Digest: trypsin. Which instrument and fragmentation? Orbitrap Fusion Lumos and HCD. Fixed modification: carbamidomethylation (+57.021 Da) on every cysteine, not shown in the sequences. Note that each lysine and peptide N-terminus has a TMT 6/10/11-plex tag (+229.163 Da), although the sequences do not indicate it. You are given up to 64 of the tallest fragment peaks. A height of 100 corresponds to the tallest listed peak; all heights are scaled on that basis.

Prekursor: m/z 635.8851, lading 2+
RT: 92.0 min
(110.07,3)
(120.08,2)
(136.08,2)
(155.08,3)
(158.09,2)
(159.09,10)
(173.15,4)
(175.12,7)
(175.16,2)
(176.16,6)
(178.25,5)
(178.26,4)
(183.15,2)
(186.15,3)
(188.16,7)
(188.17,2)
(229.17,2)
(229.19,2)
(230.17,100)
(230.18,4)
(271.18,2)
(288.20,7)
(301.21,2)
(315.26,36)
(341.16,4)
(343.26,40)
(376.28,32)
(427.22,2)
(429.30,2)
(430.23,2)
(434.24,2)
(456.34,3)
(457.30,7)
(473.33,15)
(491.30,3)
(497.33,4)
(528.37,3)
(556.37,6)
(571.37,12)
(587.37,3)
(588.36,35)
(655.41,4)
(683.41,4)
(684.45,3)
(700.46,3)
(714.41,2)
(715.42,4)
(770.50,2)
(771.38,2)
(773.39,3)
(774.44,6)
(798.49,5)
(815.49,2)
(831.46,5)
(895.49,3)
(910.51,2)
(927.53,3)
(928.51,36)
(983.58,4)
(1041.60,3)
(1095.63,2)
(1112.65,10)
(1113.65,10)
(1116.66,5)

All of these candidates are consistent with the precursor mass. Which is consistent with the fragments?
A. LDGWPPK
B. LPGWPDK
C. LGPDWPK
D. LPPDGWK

Answer: B

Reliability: 99%
Peak labels:
376.28	y1
491.30	y2
588.36	y3
774.44	y4
831.46	y5
928.51	y6
343.26	b1
497.33	b3
683.41	b4
895.49	b6
910.51	y6-H2O
315.26	a1
655.41	a4
155.08	int PG
341.16	int PGW
159.09	immonium W
230.17	whole tag